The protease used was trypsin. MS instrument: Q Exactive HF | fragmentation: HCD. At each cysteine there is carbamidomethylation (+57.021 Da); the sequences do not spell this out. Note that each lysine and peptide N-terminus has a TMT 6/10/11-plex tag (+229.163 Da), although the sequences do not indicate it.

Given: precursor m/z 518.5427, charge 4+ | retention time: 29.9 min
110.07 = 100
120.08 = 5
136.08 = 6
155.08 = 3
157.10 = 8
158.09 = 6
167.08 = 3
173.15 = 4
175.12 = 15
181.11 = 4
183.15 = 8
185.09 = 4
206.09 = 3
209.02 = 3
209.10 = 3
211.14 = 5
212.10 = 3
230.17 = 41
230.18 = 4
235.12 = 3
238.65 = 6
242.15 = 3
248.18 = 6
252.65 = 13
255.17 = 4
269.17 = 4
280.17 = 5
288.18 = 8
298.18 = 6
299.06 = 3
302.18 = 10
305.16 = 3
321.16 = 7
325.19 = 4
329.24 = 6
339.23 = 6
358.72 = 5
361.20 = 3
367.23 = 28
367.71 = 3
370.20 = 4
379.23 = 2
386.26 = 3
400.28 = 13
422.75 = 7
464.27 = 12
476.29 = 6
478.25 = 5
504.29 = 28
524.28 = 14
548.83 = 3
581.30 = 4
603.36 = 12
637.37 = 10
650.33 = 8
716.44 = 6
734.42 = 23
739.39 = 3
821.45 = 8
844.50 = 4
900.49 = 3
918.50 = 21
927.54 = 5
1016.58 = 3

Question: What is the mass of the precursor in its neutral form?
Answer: That works out to 2070.142 Da: (m/z − 1.00728) × 4.

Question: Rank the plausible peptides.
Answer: HHVLQTAHPSPLSVYR [0.99]

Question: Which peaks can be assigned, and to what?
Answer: 110.07 immonium H; 230.17 cleaved tag; 367.23 b1; 504.29 b2; 734.42 y6; 918.50 y8; 175.12 y1; 524.28 y4; 252.65 b2^2; 603.36 b3; 464.27 b6-H2O^2; 302.18 b3^2; 637.37 y5; 157.10 internal-PS-CO; 821.45 y7; 183.15 internal-PL-CO; 321.16 y2-NH3; 422.75 b5^2; 136.08 immonium Y; 476.29 a2; 716.44 b4; 339.23 a1; 158.09 y1-NH3; 298.18 internal-SPL; 280.17 internal-SPL-H2O; 358.72 b4^2; 927.54 b6-H2O; 211.14 internal-PL; 844.50 b5; 185.09 internal-PS; 181.11 internal-AH-CO; 367.71 y6^2; 1016.58 b7; 167.08 internal-PS-H2O; 242.15 internal-LQ; 209.10 internal-AH; 235.12 internal-HP; 900.49 y8-H2O

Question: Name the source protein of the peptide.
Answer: Uracil-DNA glycosylase (UNG, P13051), residues 270 to 285.

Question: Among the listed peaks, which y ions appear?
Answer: y1, y4, y5, y6, y7 and y8.

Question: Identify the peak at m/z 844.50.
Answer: m/z: 844.50 | Ion: b5 | Description: the first 5 residues (HHVLQ), charge 1+